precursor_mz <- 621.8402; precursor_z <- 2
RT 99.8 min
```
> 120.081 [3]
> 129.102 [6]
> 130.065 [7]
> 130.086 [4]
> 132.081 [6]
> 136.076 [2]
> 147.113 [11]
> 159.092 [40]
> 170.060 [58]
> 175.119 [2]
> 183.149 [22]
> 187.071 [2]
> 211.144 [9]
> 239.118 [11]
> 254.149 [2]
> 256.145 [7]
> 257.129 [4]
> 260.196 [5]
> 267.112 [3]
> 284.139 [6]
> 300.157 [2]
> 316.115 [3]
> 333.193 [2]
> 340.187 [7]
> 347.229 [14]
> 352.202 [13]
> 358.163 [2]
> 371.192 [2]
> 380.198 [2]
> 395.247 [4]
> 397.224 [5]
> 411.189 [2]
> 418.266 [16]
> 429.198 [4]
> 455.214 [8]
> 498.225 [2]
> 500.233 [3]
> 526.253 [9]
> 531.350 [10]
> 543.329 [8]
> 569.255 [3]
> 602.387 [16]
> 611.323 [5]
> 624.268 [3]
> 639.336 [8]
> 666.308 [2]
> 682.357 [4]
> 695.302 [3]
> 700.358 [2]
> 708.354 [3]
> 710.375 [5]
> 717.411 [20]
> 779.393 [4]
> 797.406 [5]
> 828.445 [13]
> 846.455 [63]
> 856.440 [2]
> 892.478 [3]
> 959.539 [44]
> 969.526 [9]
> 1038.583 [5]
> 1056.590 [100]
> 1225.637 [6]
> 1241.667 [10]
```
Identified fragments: 129.102 = y1-H2O, 130.086 = y1-NH3, 147.113 = y1, 159.092 = W immonium, 187.071 = b2, 316.115 = b3, 333.193 = y2, 397.224 = PLW internal, 543.329 = y4, 569.255 = b6-H2O, 700.358 = b7, 779.393 = b8-H2O, 797.406 = b8, 892.478 = b9-H2O
Ranking:
1. DAEGTLLPLWK 99%
Mods: none
Monoisotopic mass: 1241.6656 Da
Mass error: +0.2 ppm
Share of listed intensity explained: 15%
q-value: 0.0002
Protein: Uncharacterized protein (g.24733, A0A1B6GIP3)

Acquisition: Conditions of this sample: organism: Cuerna striata; material: spermatostyles (pooled from several males); extract: SDS-PAGE gel slice, in-gel tryptic digest; fraction: gel slice 3. Protein cleavage by trypsin. Analysis was carried out on Orbitrap Fusion Lumos.